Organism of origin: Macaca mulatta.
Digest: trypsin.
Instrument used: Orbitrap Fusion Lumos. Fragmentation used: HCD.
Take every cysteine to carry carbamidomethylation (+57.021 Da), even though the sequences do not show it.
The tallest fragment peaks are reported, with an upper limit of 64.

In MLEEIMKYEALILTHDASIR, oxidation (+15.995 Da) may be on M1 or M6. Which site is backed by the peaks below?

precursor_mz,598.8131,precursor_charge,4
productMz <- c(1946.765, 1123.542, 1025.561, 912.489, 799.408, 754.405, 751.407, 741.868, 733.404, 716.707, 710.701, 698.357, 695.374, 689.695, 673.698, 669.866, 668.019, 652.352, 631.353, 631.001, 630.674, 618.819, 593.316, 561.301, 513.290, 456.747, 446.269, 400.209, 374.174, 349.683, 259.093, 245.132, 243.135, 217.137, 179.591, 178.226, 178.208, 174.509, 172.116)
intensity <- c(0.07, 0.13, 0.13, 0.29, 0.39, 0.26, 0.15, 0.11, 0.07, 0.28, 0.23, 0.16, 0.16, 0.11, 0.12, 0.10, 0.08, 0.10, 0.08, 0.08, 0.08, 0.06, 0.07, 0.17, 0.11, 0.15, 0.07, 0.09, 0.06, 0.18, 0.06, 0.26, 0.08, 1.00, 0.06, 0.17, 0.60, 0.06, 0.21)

The site is M6, and the peptide is written MLEEIM(ox)KYEALILTHDASIR. Judged by b2 at 245.132, y18+++ at 716.707 and y19+++ at 754.405, the fit is to M6 and not to M1.

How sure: very strong, 99%
Assigned peaks:
m/z 217.137: a2
m/z 799.408: y7
m/z 912.489: y8
m/z 716.707: y18+++
m/z 754.405: y19+++
m/z 245.132: b2
m/z 349.683: y6++
m/z 561.301: y5
m/z 698.357: y6
m/z 456.747: y8++
m/z 751.407: y13++
m/z 1025.561: y9
m/z 673.698: y17+++
m/z 513.290: y9++
m/z 669.866: y12++
m/z 400.209: y7++
m/z 243.135: internal LE
m/z 630.674: y16+++
m/z 446.269: y4
m/z 259.093: internal EE
m/z 374.174: b3